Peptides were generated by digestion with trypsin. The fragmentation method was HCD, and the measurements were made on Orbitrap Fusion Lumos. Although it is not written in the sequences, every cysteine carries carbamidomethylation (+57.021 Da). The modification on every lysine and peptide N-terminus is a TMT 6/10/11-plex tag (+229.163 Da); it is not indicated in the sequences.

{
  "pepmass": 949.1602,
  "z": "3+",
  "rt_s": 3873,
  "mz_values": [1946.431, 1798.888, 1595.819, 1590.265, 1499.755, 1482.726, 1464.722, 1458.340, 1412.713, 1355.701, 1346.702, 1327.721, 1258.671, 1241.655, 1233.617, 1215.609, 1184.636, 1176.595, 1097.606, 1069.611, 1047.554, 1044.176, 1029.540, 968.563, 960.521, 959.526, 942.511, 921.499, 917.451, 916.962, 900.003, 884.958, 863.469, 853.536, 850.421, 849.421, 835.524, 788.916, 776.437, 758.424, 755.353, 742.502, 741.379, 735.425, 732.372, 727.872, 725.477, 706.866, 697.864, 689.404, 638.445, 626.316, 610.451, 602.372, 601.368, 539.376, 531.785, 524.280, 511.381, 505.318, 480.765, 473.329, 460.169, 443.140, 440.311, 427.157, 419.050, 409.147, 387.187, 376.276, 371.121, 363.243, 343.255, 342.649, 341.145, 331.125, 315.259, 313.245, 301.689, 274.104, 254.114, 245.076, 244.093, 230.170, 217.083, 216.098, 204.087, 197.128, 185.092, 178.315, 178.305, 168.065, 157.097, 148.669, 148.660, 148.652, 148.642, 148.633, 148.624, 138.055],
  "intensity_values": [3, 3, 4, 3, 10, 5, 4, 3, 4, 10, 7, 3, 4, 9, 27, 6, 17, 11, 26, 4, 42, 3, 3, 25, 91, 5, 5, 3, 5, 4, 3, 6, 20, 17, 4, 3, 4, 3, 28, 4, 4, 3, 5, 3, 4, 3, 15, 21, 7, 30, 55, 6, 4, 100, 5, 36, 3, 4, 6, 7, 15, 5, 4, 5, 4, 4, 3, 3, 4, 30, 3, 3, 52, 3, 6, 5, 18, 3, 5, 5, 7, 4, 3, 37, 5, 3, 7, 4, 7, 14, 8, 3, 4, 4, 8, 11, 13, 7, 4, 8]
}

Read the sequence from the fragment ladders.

The uncharged mass of the precursor at m/z 949.1602 (3+) is 2844.459 Da.

From the C-terminus, the y series, with water plus one proton (19.018) as its origin:
y1 376.276: +357.258 = K(+229.16)
y2 505.318: +129.042 = E
y3 602.372: +97.054 = P
y4 689.404: +87.032 = S
y5 776.437: +87.033 = S
y6 863.469: +87.032 = S
y7 960.521: +97.052 = P
y8 1047.554: +87.033 = S
y9 1176.595: +129.041 = E
y10 1233.617: +57.022 = G
y11 1346.702: +113.085 = L/I
Whole peptide (MH+) minus the last y ion: 1498.76 = a gap, left open

b ions, from the N-terminus, starting at a proton (1.007):
b1 343.255: +342.248 = L/I with the terminal +229.16
b2 440.311: +97.056 = P
b3 539.376: +99.065 = V
b4 638.445: +99.069 = V
b5 725.477: +87.032 = S
b6 853.536: +128.059 = Q
b7 968.563: +115.027 = D
b8 1097.606: +129.043 = E
b9 1184.636: +87.030 = S
b10 1241.655: +57.019 = G
b11 1355.701: +114.046 = N
b12 1412.713: +57.012 = G
b13 1499.755: +87.042 = S

The match is the peptide IPVVSQDESGNGSLGESPSSSPEK. Its calculated mass is 2844.439 Da. Note that the steps do not separate L from I.

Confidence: secure
Fragment ions:
mz,ion
376.276,y1
505.318,y2
602.372,y3
301.689,y3^2+
689.404,y4
776.437,y5
863.469,y6
960.521,y7
480.765,y7^2+
1047.554,y8
524.280,y8^2+
1176.595,y9
1233.617,y10
1346.702,y11
343.255,b1
440.311,b2
539.376,b3
638.445,b4
725.477,b5
853.536,b6
968.563,b7
1097.606,b8
1184.636,b9
1241.655,b10
1355.701,b11
1412.713,b12
1499.755,b13
758.424,y5-H2O
942.511,y7-H2O
1029.540,y8-H2O
1215.609,y10-H2O
835.524,b6-H2O
1482.726,b13-NH3
1595.819,b14-NH3
315.259,a1
511.381,a3
610.451,a4
1069.611,a8
157.097,int(SP-CO)
185.092,int(SP)
197.128,int(PV)
216.098,int(SQ)
217.083,int(ES)
244.093,int(QD)
245.076,int(DE)
274.104,int(ESG)
331.125,int(SQD)
387.187,int(SLGE)
460.169,int(SQDE)
626.316,int(PVVSQD)
230.170,tag ion